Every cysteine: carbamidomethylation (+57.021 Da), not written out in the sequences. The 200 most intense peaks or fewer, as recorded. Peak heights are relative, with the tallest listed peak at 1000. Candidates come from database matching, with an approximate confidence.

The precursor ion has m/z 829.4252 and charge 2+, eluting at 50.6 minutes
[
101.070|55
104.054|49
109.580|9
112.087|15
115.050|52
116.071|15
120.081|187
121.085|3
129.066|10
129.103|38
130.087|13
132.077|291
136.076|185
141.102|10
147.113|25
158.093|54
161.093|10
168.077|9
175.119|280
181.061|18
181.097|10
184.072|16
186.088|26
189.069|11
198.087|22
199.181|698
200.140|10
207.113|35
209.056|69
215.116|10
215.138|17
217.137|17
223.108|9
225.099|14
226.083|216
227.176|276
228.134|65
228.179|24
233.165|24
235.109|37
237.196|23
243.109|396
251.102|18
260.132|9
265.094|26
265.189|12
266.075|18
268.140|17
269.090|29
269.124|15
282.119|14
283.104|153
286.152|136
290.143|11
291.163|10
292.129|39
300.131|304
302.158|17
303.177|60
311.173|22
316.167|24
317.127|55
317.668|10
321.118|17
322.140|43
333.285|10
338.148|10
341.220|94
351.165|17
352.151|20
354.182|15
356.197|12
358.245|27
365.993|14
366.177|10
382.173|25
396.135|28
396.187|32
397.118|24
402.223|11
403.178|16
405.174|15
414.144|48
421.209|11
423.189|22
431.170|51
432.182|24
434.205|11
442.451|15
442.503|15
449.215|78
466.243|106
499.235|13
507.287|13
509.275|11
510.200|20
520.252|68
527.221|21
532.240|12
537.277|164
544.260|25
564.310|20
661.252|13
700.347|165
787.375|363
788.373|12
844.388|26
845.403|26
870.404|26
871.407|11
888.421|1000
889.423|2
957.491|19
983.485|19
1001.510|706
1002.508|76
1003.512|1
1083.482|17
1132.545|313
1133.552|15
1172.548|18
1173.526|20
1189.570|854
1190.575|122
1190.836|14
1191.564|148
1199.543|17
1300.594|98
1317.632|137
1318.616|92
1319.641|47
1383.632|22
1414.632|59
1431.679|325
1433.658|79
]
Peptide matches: {"LINQGMITSYAYQR": 0.99}
Modifications: none
Calculated mass: 1656.8294 Da
Intensity explained: 76%
Bonds covered: 12 of 13
Order taken from the database: none
Peak labels:
888.421,y7
1189.570,y10
1001.510,y8
199.181,a2
243.109,int. NQ
787.375,y6
1431.679,y12
1132.545,y9
300.131,int. NQG
175.119,y1
227.176,b2
136.076,Imm-Y
700.347,y5
537.277,y4
1317.632,y11
286.152,y2-NH3
1190.575,y10 iso1
466.243,y3
1300.594,y11-NH3
341.220,b3
449.215,y3-NH3
1002.508,y8 iso1
520.252,y4-NH3
228.134,int. IN
303.177,y2
1414.632,y12-NH3
101.070,Imm-Q
317.127,int. QGM
158.093,y1-NH3
431.170,int. NQGM
104.054,Imm-M
322.140,int. SYA
292.129,int. YQ
235.109,int. YA
207.113,int. YA-CO
186.088,int. QG
870.404,y7-H2O
228.179,b2 iso1
423.189,int. TSYA
352.151,int. TSY
983.485,y8-H2O
251.102,int. SY
1172.548,y10-NH3
215.138,int. IT
1133.552,y9 iso1
112.087,Imm-R-NH3
356.197,int. INQ
788.373,y6 iso1
189.069,int. GM
871.407,y7-H2O iso1
509.275,b5-NH3
200.140,int. IN-CO
215.116,int. NQ-CO
223.108,int. SY-CO
889.423,y7 iso1
1003.512,y8 iso2

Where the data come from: Digestion enzyme: trypsin. Run on Q Exactive.